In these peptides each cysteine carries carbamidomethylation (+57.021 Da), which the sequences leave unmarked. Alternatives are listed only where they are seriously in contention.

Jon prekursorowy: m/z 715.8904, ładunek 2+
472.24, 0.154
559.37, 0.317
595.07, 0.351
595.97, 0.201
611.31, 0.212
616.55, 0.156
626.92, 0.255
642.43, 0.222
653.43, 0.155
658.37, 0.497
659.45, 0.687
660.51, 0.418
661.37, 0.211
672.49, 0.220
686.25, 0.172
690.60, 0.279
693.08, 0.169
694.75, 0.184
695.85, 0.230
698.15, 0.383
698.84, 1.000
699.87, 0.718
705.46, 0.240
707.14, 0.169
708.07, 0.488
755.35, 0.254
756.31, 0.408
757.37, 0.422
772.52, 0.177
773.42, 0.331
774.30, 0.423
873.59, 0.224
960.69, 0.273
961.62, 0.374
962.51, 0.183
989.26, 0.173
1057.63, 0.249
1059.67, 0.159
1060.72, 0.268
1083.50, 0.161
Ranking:
#1 (ac)-ATSAVSTLPVLDSK (0.90)
Modified residues: acetylation on the N-terminus; Cleavages seen: 4 of 13; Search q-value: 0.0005; From protein: GST N-terminal domain-containing protein (KP509_26G020600, A0A8T2RK72); Taxon: Ceratopteris richardii; Measured neutral mass: 1429.766 Da
Peak annotations:
472.24, 0.154 b5
559.37, 0.317 b6
595.07, 0.351 ?
595.97, 0.201 ?
611.31, 0.212 ?
616.55, 0.156 ?
626.92, 0.255 ?
642.43, 0.222 b7-18
653.43, 0.155 ?
658.37, 0.497 y6
659.45, 0.687 y13(2+)
660.51, 0.418 ?
661.37, 0.211 ?
672.49, 0.220 ?
686.25, 0.172 ?
690.60, 0.279 ?
693.08, 0.169 ?
694.75, 0.184 ?
695.85, 0.230 ?
698.15, 0.383 ?
698.84, 1.000 ?
699.87, 0.718 ?
705.46, 0.240 ?
707.14, 0.169 prec-18(2+)
708.07, 0.488 ?
755.35, 0.254 b8-18
756.31, 0.408 ?
757.37, 0.422 ?
772.52, 0.177 ?
773.42, 0.331 b8
774.30, 0.423 ?
873.59, 0.224 ?
960.69, 0.273 ?
961.62, 0.374 ?
962.51, 0.183 ?
989.26, 0.173 ?
1057.63, 0.249 ?
1059.67, 0.159 ?
1060.72, 0.268 ?
1083.50, 0.161 ?

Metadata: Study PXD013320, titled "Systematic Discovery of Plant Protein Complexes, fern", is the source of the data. The sample derives from Ceratopteris richardii. The sample: run type: fraction series; material: frond extract; extract: native extract, size exclusion chromatography. The proteins were cleaved with trypsin. Note that the instrument was Orbitrap Fusion. Fragments were measured at unit resolution, so match them within 0.5 m/z.